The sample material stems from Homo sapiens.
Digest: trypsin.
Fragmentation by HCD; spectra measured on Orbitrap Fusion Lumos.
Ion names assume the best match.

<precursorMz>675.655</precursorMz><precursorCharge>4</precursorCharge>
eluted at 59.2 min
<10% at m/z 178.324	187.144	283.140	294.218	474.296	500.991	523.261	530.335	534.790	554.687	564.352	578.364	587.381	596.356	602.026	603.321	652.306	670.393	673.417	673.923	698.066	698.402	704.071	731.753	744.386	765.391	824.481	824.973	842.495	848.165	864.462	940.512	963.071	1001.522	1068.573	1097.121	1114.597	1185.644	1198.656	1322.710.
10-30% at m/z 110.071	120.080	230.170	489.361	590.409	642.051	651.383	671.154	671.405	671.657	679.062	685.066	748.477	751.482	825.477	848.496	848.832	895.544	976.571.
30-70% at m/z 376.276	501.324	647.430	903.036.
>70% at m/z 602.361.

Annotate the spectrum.
mz,ion
376.276,y1 +K[TMT6plex]
489.361,y2 +I
590.409,y3 +T
647.430,y4 +G
748.477,y5 +T
895.544,y6 +F
1198.656,y9 +STD
294.218,b1^2 +[TMT6plex]-K[TMT6plex]
751.482,b7^2
501.324,b7^3
530.335,b8^3 +S
903.036,b10^2 +TD
602.361,b10^3
976.571,b11^2 +F
651.383,b11^3
685.066,b12^3 +T
704.071,b13^3 +G
1097.121,b14-H2O^2
671.154,precursor-H2O^4
671.405,precursor-NH3^4
120.080,Imm-F
230.170,cleaved tag
671.657,precursor-NH3^4 iso1

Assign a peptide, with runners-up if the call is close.
  [TMT6plex]-K[TMT6plex]LSEK[TMT6plex]LDSTDFTGTIK[TMT6plex] - very strong, 99%